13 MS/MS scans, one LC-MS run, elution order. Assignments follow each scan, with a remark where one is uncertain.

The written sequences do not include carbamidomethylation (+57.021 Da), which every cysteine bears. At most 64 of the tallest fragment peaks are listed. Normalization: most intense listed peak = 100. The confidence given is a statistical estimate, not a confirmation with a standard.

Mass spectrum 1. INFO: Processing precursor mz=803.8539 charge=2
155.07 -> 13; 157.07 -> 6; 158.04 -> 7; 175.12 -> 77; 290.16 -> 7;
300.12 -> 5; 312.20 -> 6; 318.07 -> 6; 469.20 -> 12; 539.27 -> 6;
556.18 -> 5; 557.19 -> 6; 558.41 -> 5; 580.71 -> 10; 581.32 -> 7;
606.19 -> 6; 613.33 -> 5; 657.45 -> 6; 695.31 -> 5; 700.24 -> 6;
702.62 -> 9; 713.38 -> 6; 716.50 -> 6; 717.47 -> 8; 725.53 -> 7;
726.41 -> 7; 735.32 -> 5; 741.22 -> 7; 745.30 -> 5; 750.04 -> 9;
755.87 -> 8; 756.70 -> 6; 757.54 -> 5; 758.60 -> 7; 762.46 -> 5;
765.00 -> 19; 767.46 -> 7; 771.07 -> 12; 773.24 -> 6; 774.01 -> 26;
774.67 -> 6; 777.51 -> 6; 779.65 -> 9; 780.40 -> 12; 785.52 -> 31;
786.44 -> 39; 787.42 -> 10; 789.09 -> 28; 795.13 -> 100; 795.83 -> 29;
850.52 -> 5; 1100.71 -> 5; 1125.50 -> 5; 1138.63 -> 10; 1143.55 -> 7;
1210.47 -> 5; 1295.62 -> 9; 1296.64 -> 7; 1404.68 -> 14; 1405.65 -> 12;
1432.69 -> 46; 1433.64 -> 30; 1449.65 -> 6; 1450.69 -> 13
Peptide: GPYESGSGHSSGLGHR plus a sodium ion in place of a proton (+21.982 Da), site not determined - probable
From protein: Hornerin (HRNR, Q86YZ3)
Peak labels:
b2	155.07
y1-H2O	157.07
y1-NH3	158.04
y1	175.12
a3	290.16
b3-H2O	300.12
y2	312.20
b3	318.07
b4	469.20
b5	556.18
b6	613.33
y7-H2O	695.31
b7	700.24
y7	713.38
p-H2O²⁺	795.13
p-NH3²⁺	795.83
y8	850.52
b12	1125.50
y12	1138.63
a13	1210.47
b14	1295.62
b14 isotope	1296.64
a15	1404.68
b15	1432.69
b15 isotope	1433.64

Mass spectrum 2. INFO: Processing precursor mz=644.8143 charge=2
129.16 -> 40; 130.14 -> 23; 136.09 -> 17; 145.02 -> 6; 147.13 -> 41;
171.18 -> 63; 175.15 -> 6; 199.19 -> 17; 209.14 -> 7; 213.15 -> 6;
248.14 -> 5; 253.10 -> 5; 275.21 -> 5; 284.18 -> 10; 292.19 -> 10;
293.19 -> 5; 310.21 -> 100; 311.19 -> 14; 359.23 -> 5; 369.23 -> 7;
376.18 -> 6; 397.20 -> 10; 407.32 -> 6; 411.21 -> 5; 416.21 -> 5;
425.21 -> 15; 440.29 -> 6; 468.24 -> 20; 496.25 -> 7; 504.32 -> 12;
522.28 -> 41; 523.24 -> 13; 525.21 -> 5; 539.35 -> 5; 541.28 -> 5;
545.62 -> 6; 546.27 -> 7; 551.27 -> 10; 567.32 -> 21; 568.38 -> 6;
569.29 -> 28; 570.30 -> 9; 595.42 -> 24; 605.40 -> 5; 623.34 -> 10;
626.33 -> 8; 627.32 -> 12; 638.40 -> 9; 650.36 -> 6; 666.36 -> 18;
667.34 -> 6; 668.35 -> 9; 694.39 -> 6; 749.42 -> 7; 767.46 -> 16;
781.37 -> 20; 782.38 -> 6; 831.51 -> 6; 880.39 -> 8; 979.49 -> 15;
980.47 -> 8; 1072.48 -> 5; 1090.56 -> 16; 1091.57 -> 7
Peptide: VVGSDHATPN[Deamidated]YK - confident
Theoretical neutral mass: 1287.6095 Da | Error: +3.5 ppm | Matched intensity: 64% | From protein: Acetyl-CoA carboxylase, putative (Tb08.10K10.720, Q57YR7)
Peak labels:
y1-H2O	129.16
immonium Y	136.09
y1	147.13
a2	171.18
b2	199.19
y2-H2O	292.19
y2	310.21
y7²⁺	416.21
y3	425.21
b5-H2O	440.29
y4-H2O	504.32
y4	522.28
y4 isotope	523.24
a6	567.32
y11²⁺ or b6	595.42
y5-H2O	605.40
y5	623.34
a7	638.40
b7	666.36
b7 isotope	667.34
y6	694.39
b8-H2O	749.42
b8	767.46
y7	831.51
b10	979.49
b10 isotope	980.47
y10-H2O	1072.48
y10	1090.56
y10 isotope	1091.57

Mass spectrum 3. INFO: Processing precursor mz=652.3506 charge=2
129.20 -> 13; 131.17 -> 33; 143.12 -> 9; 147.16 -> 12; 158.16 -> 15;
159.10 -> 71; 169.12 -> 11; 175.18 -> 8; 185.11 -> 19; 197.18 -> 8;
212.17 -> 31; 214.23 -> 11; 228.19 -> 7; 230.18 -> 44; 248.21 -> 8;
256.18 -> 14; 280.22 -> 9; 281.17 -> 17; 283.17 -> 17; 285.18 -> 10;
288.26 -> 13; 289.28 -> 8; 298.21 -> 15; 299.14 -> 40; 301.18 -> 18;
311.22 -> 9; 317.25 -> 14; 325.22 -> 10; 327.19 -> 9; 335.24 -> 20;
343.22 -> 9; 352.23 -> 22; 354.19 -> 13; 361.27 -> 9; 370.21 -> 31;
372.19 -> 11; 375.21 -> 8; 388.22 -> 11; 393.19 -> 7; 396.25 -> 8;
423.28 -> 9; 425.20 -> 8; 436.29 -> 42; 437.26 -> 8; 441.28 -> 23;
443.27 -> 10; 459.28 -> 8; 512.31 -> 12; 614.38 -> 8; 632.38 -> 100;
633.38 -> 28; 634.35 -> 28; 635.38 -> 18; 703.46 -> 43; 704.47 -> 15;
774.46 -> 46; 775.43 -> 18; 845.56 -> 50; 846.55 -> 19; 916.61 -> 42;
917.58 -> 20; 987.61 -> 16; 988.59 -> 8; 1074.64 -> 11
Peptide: SAASAAAAAPVTSTK - confident
Theoretical neutral mass: 1302.6779 Da | Error: +6.7 ppm | Matched intensity: 71% | From protein: Uncharacterized protein (Tb10.6k15.0480, Q389Z3)
Peak labels:
y1-H2O	129.20
a2	131.17
y1	147.16
b2	159.10
b3-H2O	212.17
b3	230.18
y2	248.21
b4-H2O	299.14
b4 or y3-H2O	317.25
y3	335.24
y7²⁺	352.23
b5-H2O	370.21
b5	388.22
y9²⁺	423.28
y4	436.29
y4 isotope	437.26
b6-H2O	441.28
b6	459.28
b7-H2O	512.31
y6-H2O	614.38
y6	632.38
y6 isotope	633.38
y7	703.46
y7 isotope	704.47
y8	774.46
y8 isotope	775.43
y9	845.56
y9 isotope	846.55
y10	916.61
y10 isotope	917.58
y11	987.61
y11 isotope	988.59
y12	1074.64

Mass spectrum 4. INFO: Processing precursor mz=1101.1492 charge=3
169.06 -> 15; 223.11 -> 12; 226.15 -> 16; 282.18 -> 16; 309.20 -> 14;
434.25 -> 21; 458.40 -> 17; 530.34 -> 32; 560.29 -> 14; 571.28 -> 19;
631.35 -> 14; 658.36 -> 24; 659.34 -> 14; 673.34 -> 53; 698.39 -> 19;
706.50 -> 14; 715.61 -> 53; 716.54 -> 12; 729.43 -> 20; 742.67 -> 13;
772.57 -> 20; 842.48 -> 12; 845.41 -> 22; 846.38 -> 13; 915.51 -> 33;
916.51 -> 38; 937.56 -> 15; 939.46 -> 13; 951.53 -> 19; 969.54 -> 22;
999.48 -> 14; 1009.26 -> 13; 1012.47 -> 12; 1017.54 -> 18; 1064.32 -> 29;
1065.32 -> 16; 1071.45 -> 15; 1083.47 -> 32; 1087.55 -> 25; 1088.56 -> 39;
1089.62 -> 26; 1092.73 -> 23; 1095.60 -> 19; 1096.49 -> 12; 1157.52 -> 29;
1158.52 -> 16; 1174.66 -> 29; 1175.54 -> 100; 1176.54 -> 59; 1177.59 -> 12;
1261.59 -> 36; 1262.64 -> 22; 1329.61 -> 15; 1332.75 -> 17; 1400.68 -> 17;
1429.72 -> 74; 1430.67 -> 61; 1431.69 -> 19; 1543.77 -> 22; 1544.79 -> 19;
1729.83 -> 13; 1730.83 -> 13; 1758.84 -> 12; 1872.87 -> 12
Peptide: RSENAN[Deamidated]GDATASPGATAGENPASSGDWASHMQR - probable / RSEN[Deamidated]ANGDATASPGATAGENPASSGDWASHMQR - unlikely
Theoretical neutral mass: 3300.4086 Da | Error: +5.2 ppm | Matched intensity: 77% | From protein: Uncharacterized protein (30M24.380, Q586P5)
Peak labels for the first candidate:
b2-H2O	226.15
y3	434.25
y7²⁺	458.40
a5	530.34
y4	571.28
y11²⁺	631.35
y5	658.36
b6	673.34
y13²⁺	715.61
y6	729.43
y14²⁺	772.57
b8	845.41
b8 isotope	846.38
y7	915.51
b9	916.51
y29³⁺	939.46
y18²⁺	951.53
b10-H2O	999.48
b10	1017.54
y21²⁺ or b23²⁺	1064.32
b11-NH3	1071.45
y9	1087.55
b11	1088.56
b11 isotope	1089.62
p-H2O³⁺	1095.60
b12-H2O or y10-NH3	1157.52
y10	1174.66
b12	1175.54
b12 isotope	1176.54
y11	1261.59
y11 isotope	1262.64
b14	1329.61
y12	1332.75
b15	1400.68
y13	1429.72
y13 isotope	1430.67
y14	1543.77
y14 isotope	1544.79
y16	1729.83
y16 isotope	1730.83
b19	1758.84
b20	1872.87

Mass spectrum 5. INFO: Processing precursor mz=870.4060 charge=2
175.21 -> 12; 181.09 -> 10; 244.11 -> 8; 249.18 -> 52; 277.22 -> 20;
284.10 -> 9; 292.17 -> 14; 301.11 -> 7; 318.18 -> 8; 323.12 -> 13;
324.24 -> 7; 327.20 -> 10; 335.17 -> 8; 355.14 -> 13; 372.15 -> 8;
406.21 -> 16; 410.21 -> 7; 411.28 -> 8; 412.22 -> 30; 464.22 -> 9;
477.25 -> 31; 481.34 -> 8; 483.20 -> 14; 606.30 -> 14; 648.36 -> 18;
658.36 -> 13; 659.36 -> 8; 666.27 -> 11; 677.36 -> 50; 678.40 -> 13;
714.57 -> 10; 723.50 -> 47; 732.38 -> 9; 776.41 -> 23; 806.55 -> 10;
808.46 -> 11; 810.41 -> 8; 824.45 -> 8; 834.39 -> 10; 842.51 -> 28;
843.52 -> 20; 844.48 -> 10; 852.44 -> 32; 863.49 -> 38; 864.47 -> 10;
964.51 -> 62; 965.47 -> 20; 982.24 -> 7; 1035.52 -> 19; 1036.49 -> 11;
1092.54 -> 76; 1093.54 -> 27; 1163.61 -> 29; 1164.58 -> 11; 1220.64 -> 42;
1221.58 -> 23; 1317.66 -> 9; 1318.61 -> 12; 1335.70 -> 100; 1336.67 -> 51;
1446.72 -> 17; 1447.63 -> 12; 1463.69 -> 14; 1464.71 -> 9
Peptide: LYQN[Deamidated]GAGATSVAEAACR - confident
Theoretical neutral mass: 1738.7944 Da | Error: +1.7 ppm | Matched intensity: 72% | From protein: Uncharacterized protein (Tb10.389.1160, Q388Z1)
Peak labels:
y1	175.21
a2	249.18
b2	277.22
y2-NH3	318.18
y2	335.17
y3	406.21
y4	477.25
y5	606.30
b6	648.36
y6	677.36
y6 isotope	678.40
y15-H2O²⁺	723.50
y15²⁺	732.38
y7 or b8	776.41
y8	863.49
y8 isotope	864.47
y9	964.51
y9 isotope	965.47
y10	1035.52
y10 isotope	1036.49
y11	1092.54
y11 isotope	1093.54
y12	1163.61
y12 isotope	1164.58
y13	1220.64
y13 isotope	1221.58
b14-NH3 or y14-H2O	1317.66
y14-NH3	1318.61
y14	1335.70
y14 isotope	1336.67
y15-NH3	1446.72
y15-NH3 isotope	1447.63
y15	1463.69
y15 isotope	1464.71

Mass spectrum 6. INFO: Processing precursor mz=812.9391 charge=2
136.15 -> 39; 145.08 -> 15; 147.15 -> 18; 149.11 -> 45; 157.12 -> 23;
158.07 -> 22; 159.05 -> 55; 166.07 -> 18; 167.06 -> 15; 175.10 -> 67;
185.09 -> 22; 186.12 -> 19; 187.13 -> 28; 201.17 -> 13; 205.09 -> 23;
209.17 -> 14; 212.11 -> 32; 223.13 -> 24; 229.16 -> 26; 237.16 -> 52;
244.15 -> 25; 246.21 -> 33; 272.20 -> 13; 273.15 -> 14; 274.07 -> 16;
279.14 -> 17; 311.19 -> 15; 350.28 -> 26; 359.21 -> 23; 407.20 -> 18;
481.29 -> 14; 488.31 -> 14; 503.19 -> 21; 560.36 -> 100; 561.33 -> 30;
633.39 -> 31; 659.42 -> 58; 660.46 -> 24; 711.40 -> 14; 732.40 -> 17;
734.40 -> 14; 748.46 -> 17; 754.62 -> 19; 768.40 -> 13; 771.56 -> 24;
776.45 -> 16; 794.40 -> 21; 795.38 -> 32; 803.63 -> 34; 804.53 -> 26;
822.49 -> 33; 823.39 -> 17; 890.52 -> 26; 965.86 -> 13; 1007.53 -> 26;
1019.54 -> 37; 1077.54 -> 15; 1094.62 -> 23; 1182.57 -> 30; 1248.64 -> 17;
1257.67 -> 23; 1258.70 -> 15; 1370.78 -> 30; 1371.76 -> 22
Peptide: VHLMSERPSVEALR isolated at M+1 - confident
Theoretical neutral mass: 1622.8563 Da | Matched intensity: 28% | From protein: RNA-editing substrate-binding complex 5 protein domain-containing protein (Tb10.389.1910, Q389F5)
Peak labels:
y1-H2O	157.12
y1	175.10
a2	209.17
b2	237.16
b3	350.28
y3	359.21
b4	481.29
y4	488.31
b11²⁺	633.39
y7	771.56
p-H2O²⁺	803.63
b9-H2O	1019.54
b11-NH3	1248.64
y11-NH3	1257.67
y11-NH3 isotope	1258.70
y12-NH3	1370.78
y12-NH3 isotope	1371.76

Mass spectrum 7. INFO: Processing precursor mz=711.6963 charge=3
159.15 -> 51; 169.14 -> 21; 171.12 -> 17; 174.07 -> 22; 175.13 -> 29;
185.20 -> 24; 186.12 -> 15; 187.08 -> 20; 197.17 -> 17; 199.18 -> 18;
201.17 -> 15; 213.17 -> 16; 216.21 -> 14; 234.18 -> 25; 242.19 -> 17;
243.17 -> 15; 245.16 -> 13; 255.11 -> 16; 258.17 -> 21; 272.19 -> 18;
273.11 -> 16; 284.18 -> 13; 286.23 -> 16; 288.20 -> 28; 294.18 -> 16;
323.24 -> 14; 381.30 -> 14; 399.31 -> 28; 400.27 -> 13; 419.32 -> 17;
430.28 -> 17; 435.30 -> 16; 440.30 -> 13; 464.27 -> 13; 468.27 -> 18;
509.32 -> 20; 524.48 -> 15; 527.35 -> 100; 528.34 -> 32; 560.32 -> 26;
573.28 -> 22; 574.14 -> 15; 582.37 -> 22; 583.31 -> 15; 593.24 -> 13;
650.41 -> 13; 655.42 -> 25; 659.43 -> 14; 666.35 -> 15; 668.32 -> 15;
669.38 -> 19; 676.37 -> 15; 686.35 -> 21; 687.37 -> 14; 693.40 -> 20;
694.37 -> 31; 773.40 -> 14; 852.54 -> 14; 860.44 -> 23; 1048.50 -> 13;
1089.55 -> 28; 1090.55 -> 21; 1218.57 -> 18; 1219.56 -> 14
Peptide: DRPVNSW[Dioxidation]SDEFLKPPVSK - probable
Theoretical neutral mass: 2132.0538 Da | Error: +6.2 ppm | Matched intensity: 35% | From protein: Reiske iron-sulfur protein, mitochondrial (Tb09.211.4700, Q38D40)
Peak labels:
b3²⁺	185.20
y2	234.18
b2-NH3	255.11
b2	272.19
y4	430.28
a4	440.30
b4	468.27
y5-H2O	509.32
y5	527.35
y5 isotope	528.34
b5	582.37
y6	655.42
b6	669.38
b14²⁺	852.54
b9	1089.55
b9 isotope	1090.55
b10	1218.57
b10 isotope	1219.56

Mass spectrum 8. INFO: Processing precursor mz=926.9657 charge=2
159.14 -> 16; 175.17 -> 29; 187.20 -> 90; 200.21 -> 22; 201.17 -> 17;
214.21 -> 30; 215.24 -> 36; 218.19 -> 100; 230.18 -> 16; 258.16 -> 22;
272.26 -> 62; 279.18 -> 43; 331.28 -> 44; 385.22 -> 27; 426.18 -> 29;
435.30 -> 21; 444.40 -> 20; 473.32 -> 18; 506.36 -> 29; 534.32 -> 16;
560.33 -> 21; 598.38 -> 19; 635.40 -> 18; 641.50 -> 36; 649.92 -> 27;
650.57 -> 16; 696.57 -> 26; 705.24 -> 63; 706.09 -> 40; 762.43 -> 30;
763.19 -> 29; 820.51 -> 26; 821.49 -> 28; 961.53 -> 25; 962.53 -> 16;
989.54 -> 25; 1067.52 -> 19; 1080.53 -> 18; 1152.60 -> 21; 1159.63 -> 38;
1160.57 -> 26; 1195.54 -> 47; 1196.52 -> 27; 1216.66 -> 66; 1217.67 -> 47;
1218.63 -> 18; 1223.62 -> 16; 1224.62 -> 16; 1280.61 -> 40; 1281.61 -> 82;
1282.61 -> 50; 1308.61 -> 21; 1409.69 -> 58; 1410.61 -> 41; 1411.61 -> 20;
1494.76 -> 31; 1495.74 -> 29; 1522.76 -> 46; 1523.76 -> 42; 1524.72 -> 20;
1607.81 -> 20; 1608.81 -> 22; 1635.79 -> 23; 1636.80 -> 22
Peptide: TLN[Deamidated]DMRQEYEQLIAK - possible / TLNDMRQ[Deamidated]EYEQLIAK - unlikely
From protein: Keratin, type I cytoskeletal 9 (KRT9, P35527)
Peak labels for the first candidate:
a2	187.20
y2-H2O	200.21
b2	215.24
y2	218.19
y3	331.28
y4	444.40
b10²⁺	641.50
y11²⁺ or b11²⁺	705.24
y12²⁺	762.43
a8	961.53
b8	989.54
b9	1152.60
b10	1281.61
b10 isotope	1282.61
b11	1409.69
b11 isotope	1410.61
b12	1522.76
y12	1523.76
y12 isotope	1524.72
a13	1607.81
b13	1635.79
b13 isotope	1636.80

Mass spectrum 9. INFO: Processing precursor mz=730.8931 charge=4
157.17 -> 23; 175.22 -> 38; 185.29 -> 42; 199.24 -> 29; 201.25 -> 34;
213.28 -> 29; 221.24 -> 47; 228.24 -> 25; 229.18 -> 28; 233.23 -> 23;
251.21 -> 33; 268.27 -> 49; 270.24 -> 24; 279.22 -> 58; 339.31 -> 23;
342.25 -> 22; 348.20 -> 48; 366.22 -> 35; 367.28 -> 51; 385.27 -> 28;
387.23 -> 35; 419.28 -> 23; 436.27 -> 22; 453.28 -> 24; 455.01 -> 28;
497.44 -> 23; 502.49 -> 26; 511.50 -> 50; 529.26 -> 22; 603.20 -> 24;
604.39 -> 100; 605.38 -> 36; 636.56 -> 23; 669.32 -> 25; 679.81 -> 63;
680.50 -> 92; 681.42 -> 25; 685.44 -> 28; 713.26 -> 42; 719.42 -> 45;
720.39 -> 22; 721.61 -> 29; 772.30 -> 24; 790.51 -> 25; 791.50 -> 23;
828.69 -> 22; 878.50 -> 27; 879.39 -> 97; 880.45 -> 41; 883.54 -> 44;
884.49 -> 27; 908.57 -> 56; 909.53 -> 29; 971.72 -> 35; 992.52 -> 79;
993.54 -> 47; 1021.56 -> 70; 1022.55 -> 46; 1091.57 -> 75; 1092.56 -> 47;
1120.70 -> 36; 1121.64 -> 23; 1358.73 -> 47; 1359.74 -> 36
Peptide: GVATVHNTQLVLLDTPGIVICN[Deamidated]GEKDR - possible
Peak labels:
b2	157.17
y1	175.22
b3	228.24
b9²⁺	455.01
b10²⁺	511.50
y4-H2O	529.26
y5	604.39
y5 isotope	605.38
y6	719.42
y6 isotope	720.39
y13-H2O²⁺	721.61
y7	879.39
y7 isotope	880.45
b9	908.57
b9 isotope	909.53
y8	992.52
y8 isotope	993.54
b10 or b20²⁺	1021.56
y9	1091.57
y9 isotope	1092.56
b11	1120.70
y12	1358.73
y12 isotope	1359.74

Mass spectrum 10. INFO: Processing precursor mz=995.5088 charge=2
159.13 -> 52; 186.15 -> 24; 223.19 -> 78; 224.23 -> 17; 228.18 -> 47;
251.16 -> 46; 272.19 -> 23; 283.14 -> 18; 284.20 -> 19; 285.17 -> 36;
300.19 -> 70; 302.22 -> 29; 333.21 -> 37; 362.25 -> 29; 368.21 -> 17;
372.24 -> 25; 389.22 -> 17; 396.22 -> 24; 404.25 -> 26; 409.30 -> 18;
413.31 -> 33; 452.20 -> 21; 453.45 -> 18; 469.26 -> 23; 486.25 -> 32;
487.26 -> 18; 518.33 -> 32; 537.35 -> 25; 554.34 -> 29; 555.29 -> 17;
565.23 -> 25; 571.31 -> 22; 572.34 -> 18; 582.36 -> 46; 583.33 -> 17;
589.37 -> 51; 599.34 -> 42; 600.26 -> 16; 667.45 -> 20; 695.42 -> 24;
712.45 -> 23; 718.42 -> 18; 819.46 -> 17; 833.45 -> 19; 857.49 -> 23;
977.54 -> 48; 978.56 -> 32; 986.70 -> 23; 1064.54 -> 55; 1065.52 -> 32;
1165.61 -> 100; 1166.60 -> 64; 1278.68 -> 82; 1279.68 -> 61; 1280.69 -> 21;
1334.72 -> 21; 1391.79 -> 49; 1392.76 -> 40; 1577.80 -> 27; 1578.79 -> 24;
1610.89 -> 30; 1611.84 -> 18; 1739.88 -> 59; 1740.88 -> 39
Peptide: HIEFENSFEN[Deamidated]LGANLVR - possible / GTLRRLQTGTSGYSYSSR - unlikely / HIEFENSFENLGANLVR isolated at M+1 - unlikely
Peak labels for the first candidate:
a2	223.19
b2	251.16
b3-H2O	362.25
y5-H2O	554.34
y8 or b7	857.49
y12	1334.72
y14	1610.89
y14 isotope	1611.84
y15	1739.88
y15 isotope	1740.88

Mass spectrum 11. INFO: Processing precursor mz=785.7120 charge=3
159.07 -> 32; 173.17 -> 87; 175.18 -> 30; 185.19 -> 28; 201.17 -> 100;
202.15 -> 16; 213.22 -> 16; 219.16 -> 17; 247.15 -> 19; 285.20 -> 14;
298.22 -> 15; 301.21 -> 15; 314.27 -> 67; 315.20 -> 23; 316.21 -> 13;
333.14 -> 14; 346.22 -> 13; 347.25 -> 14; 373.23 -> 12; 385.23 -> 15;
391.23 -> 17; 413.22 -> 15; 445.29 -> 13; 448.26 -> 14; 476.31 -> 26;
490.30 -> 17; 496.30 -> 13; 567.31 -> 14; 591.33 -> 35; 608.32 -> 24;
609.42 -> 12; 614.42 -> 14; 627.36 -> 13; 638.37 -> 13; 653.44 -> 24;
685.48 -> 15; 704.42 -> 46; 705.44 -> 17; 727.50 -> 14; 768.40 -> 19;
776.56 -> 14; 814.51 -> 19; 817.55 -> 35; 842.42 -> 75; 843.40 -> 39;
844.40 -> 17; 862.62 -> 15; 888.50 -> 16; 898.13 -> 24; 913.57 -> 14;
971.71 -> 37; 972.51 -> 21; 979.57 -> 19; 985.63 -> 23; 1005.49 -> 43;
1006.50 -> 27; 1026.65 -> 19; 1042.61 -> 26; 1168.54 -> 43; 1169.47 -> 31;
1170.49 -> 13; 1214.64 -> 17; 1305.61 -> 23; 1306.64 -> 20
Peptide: SLLVFAGDVFHYYPHGTCDR isolated at M+1 - confident
Theoretical neutral mass: 2353.0950 Da | Matched intensity: 48% | From protein: Fe2OG dioxygenase domain-containing protein (Tb11.01.2740, Q383I2)
Peak labels:
a2	173.17
y1	175.18
b2	201.17
b3	314.27
y6²⁺	373.23
y5	608.32
y5 isotope	609.42
y10²⁺	653.44
y12²⁺	776.56
y7	842.42
y7 isotope	843.40
y14²⁺	862.62
y15²⁺	898.13
y16²⁺	971.71
y8	1005.49
y8 isotope	1006.50
y9	1168.54
y9 isotope	1169.47
y10	1305.61
y10 isotope	1306.64

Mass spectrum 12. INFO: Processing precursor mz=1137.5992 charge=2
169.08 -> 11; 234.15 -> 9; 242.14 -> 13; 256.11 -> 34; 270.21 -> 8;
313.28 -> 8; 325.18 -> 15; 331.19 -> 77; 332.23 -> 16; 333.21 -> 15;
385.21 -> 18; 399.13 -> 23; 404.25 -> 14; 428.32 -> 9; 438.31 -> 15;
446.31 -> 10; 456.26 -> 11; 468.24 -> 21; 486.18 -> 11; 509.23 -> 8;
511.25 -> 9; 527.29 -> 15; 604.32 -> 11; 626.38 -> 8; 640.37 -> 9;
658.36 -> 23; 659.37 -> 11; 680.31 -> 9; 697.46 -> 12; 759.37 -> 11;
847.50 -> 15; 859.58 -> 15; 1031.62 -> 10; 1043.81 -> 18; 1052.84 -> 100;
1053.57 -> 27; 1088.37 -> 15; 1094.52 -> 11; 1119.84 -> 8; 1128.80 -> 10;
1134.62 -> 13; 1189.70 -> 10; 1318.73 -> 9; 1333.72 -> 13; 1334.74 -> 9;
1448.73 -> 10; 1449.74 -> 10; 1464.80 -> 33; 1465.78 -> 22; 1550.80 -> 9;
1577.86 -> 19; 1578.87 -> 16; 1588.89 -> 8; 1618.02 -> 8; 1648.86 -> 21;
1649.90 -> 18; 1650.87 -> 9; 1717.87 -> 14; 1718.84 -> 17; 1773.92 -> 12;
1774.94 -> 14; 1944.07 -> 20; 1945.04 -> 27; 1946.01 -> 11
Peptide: VAPGSTIALGTLVAEITPDDPSK and a sodium ion in place of a proton (+21.982 Da), position not fixed by the fragments - probable
From protein: Acetyl-CoA carboxylase, putative (Tb08.10K10.720, Q57YR7)
Peak labels:
y2	234.15
y3-H2O	313.28
b4	325.18
y3	331.19
y4	446.31
b7	626.38
y6-H2O	640.37
y6	658.36
y6 isotope	659.37
b8	697.46
y7	759.37
y21²⁺	1052.84
y22²⁺	1088.37
y10	1094.52
p-H2O²⁺	1128.80
y14	1464.80
y14 isotope	1465.78
y15	1577.86
y15 isotope	1578.87
a17	1588.89
y16	1648.86
y16 isotope	1649.90
b20	1944.07
b20 isotope	1945.04

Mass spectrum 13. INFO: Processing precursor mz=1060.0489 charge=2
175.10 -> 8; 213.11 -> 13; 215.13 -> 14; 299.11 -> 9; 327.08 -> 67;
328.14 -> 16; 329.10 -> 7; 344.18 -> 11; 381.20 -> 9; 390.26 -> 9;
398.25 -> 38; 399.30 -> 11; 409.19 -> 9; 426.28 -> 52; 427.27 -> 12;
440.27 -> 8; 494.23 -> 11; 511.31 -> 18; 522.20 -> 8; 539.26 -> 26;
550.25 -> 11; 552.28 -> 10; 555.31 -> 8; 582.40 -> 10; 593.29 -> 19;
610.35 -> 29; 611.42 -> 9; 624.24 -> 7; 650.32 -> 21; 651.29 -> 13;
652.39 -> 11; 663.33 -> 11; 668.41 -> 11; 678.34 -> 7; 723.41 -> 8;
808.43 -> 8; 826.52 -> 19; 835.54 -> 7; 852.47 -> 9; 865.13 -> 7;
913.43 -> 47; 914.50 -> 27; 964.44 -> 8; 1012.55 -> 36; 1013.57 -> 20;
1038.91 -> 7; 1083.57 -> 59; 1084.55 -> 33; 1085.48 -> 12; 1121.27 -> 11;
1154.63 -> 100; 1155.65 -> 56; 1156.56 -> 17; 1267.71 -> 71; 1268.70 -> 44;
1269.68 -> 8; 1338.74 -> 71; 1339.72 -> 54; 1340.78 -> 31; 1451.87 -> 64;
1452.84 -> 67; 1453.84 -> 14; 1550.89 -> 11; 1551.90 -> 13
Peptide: EIPN[Deamidated]NVLALAAVSYLCSQR - possible / EIPNN[Deamidated]VLALAAVSYLCSQR - possible
From protein: 3-methylcrotonyl-CoA carboxylase, putative (Tb08.10K10.840, Q57YQ4)
Peak labels for the first candidate:
y1	175.10
a2	215.13
y3	390.26
y4	550.25
b5-NH3	552.28
b6-H2O	650.32
y5	663.33
b6	668.41
y6-H2O	808.43
y6	826.52
b8-NH3	835.54
b8	852.47
y7	913.43
y7 isotope	914.50
y8	1012.55
y8 isotope	1013.57
y9	1083.57
y9 isotope	1084.55
y10	1154.63
y10 isotope	1155.65
y11	1267.71
y11 isotope	1268.70
y12	1338.74
y12 isotope	1339.72
y13	1451.87
y13 isotope	1452.84
y14	1550.89
b15-H2O	1551.90

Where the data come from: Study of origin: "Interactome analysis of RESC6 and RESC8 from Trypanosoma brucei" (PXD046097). Organism: Trypanosoma brucei. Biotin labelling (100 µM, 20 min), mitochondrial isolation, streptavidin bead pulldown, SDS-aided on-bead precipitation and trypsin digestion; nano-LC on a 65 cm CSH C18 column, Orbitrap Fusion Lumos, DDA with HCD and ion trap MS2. Conditions of this sample: strain: procyclic form 29-13; material: mitochondrial extract; extract: streptavidin pulldown of biotinylated proteins; genotype: RESC8-TurboID, RESC14 RNAi. Proteins were digested with trypsin. Instrument used: Orbitrap Fusion Lumos. Fragmentation used: HCD. Fragment m/z values are accurate only to about 0.5.